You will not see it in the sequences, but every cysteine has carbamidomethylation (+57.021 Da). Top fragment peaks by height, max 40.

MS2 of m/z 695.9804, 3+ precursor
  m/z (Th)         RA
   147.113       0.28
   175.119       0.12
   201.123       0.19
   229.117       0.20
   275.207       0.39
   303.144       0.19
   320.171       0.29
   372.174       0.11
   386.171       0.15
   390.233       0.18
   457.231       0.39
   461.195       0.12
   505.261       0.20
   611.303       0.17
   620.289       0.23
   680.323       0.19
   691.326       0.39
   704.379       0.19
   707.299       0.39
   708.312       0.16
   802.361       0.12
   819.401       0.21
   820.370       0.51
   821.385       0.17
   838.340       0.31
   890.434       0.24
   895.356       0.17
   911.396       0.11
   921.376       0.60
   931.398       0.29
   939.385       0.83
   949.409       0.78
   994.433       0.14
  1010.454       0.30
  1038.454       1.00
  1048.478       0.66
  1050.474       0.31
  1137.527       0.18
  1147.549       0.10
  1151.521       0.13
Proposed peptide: YREEEMTVVEEADDDKK (confidence 99%)
Modifications: none | Chemical formula: C86H136N22O36S | Bond coverage: 13 of 16 | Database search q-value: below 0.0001 | Protein: Beta-catenin-like protein 1 (CTNNBL1, Q8WYA6) | Location: 41-57 | Neutral mass: 2084.919 Da
Fragment ions:
147.113,y1 +K
275.207,y2 +K
390.233,y3 +D
505.261,y4 +D
620.289,y5 +D
691.326,y6 +A
820.370,y7 +E
949.409,y8 +E
1048.478,y9 +V
1147.549,y10 +V
320.171,b2 +YR
707.299,b5 +EEE
838.340,b6 +M
939.385,b7 +T
1038.454,b8 +V
1137.527,b9 +V
802.361,y7-H2O
931.398,y8-H2O
303.144,b2-NH3
921.376,b7-H2O
461.195,b7-H2O++
911.396,a7
1010.454,a8
201.123,int(TV)
229.117,int(VE)
457.231,int(VVEE)

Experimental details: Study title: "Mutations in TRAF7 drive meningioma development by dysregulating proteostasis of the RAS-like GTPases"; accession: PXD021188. The sample derives from Homo sapiens. Tryptic digests of meningeal cells; about 3 µg peptides on an Ultimate 3000 RSLCnano with in-house C18 column and 140 min gradient, coupled to a Q Exactive HF; data-dependent top-16 acquisition, positive mode, HCD. Sample conditions: material: primary meningeal cells; extract: tryptic digest, total proteome. Enzyme used for proteolysis: trypsin. Measured on Q Exactive HF.